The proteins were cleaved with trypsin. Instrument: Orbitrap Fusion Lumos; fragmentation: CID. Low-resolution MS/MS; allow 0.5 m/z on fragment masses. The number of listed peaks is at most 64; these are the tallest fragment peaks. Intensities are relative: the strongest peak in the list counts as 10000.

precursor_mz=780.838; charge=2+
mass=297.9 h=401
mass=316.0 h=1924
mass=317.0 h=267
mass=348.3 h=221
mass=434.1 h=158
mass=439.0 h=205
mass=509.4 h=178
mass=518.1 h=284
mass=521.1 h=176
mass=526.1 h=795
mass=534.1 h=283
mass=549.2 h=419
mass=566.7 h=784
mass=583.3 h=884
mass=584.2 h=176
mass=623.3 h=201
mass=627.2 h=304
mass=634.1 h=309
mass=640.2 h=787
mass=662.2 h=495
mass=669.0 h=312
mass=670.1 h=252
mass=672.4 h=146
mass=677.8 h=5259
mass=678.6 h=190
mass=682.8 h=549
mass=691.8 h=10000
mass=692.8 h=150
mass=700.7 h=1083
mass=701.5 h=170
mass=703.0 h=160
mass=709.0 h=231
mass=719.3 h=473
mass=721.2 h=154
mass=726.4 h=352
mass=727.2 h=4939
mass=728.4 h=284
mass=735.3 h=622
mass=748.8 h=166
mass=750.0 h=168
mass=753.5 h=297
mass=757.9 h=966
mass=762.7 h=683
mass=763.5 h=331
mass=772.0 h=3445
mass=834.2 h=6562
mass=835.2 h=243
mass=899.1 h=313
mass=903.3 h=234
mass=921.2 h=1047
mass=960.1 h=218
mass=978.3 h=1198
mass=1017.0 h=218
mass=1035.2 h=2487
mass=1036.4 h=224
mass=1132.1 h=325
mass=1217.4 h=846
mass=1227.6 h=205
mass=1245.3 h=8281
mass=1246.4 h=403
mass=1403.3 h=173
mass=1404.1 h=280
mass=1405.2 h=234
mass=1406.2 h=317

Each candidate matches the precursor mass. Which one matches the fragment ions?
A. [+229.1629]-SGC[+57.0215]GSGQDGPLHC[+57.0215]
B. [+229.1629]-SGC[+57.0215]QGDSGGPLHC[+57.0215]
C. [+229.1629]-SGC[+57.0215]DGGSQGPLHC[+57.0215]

Result: B, [+229.1629]-SGC[+57.0215]QGDSGGPLHC[+57.0215]. Tally of matched b and y ions: 12 for A, 16 for B and 11 for C.

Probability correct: 0.99
Fragment matches: 691.8 -> b12^2; 1245.3 -> b11; 834.2 -> b6; 727.2 -> y7; 772.0 -> precursor-H2O^2; 1035.2 -> b9; 316.0 -> y2; 978.3 -> b8; 921.2 -> b7; 583.3 -> y5; 526.1 -> y4; 640.2 -> y6; 662.2 -> b4; 719.3 -> b5; 1246.4 -> b11 M+1; 297.9 -> y2-H2O; 634.1 -> a4; 728.4 -> y7 M+1; 534.1 -> b3; 835.2 -> b6 M+1; 903.3 -> b7-H2O; 1227.6 -> b11-H2O; 584.2 -> y5 M+1